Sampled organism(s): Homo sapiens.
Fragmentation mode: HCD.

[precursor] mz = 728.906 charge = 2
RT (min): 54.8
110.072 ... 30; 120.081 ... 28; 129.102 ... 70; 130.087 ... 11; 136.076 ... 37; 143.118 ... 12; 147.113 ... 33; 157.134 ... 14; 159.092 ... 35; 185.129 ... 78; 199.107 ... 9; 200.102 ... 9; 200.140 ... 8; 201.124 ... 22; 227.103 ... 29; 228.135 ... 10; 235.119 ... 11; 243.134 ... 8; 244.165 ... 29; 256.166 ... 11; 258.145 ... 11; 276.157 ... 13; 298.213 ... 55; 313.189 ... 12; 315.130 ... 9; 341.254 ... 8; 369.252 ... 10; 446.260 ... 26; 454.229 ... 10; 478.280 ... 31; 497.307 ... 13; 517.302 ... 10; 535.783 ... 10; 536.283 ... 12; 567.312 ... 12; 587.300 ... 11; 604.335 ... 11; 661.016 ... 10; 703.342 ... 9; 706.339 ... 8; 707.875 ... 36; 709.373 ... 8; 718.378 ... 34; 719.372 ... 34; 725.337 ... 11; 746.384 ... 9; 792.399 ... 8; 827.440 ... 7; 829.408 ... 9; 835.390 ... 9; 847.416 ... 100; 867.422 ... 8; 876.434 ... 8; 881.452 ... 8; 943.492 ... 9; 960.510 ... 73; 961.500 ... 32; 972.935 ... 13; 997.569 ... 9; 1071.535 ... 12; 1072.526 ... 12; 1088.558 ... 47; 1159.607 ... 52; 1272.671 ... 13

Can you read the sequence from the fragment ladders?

Converting the precursor at m/z 728.906 (2+) to neutral mass gives 1455.797 Da.

y ladder as read from the C-terminus, with water plus a proton (19.018) as the base:
y1 147.113: +128.095 = K
y2 276.157: +129.044 = perhaps E
y4 446.260: +170.103 = a gap that could be A + V, or G + L/I
y5 517.302: +71.042 = A
y6 604.335: +87.033 = S
y7 718.378: +114.043 = N
y8 847.416: +129.038 = E
y9 960.510: +113.094 = L/I
y10 1088.558: +128.048 = Q
y11 1159.607: +71.049 = A
y12 1272.671: +113.064 = L/I
What is left from the last y ion to MH+: 184.13 = a gap that could be A + L/I

b ladder, read from the N-terminal end, beginning with a proton (1.007):
b2 185.129: +184.122 = a gap that could be A + L/I
b3 298.213: +113.084 = L/I
b4 369.252: +71.039 = A
b5 497.307: +128.055 = Q

From these steps alone: <184.122>LAQLENSA<170.103><129.044>K. Each L may be isoleucine.

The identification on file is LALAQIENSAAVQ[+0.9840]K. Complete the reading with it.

Gap 184.122 -> LA (184.121)
Gap 170.103 -> AV (170.106)
Gap 129.044 -> Q[+0.9840] (129.043)
The whole peptide comes to 1455.793 Da, against 1455.797 measured.

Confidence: confident, 99%
Peak identities: 129.10 (y1-H2O) | 130.09 (y1-NH3) | 147.11 (y1) | 157.13 (a2) | 185.13 (b2) | 200.10 (internal AQ) | 243.13 (internal IE) | 256.17 (internal ALA) | 258.15 (y2-H2O) | 276.16 (y2) | 298.21 (b3) | 313.19 (internal LAQ) | 341.25 (a4) | 369.25 (b4) | 446.26 (y4) | 497.31 (b5) | 517.30 (y5) | 535.78 (y10-H2O²⁺) | 536.28 (y10-H2O²⁺ isotope) | 587.30 (y6-NH3) | 604.34 (y6) | 718.38 (y7) | 829.41 (y8-H2O) | 847.42 (y8) | 960.51 (y9) | 1071.54 (y10-NH3) | 1088.56 (y10) | 1159.61 (y11) | 1272.67 (y12)